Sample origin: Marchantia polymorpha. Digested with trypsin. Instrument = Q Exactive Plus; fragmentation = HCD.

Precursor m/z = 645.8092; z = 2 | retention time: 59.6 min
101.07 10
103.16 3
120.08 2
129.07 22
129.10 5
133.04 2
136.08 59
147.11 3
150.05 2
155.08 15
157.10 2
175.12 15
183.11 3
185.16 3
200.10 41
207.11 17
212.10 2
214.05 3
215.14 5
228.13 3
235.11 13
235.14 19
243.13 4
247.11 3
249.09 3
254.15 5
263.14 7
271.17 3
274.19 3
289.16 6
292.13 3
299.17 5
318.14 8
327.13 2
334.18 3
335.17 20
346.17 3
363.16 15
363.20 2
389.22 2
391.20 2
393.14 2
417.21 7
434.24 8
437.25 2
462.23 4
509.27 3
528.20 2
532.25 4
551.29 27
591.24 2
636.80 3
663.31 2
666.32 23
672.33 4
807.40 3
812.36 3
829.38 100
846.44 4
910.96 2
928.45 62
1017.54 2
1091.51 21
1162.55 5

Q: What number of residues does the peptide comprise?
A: The peptide is 11 residues long.

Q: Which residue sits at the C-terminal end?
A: R = arginine.

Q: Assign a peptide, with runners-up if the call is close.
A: GAAYVYDNYVR
Estimated confidence: 99%
Competing matches: n/a

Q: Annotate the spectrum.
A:
* 175.12 = y1
* 274.19 = y2
* 437.25 = y3
* 551.29 = y4
* 666.32 = y5
* 829.38 = y6
* 928.45 = y7
* 1091.51 = y8
* 1162.55 = y9
* 129.07 = b2
* 200.10 = b3
* 363.16 = b4
* 462.23 = b5
* 812.36 = y6-NH3
* 101.07 = a2
* 335.17 = a4
* 434.24 = a5
* 636.80 = parent-H2O++
* 207.11 = internal AY-CO
* 235.11 = internal AY
* 235.14 = internal YV-CO
* 263.14 = internal YV
* 334.18 = internal AYV
* 393.14 = internal YDN
* 136.08 = immonium Y

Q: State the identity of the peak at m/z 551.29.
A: That peak, m/z 551.29, is y4: the last 4 residues (NYVR), charge 1+.

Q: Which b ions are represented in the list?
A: b2, b3, b4 and b5.

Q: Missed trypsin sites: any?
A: Missed cleavages: none.

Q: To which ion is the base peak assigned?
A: Assignment for m/z 829.38: y6, i.e. the last 6 residues (YDNYVR), charge 1+.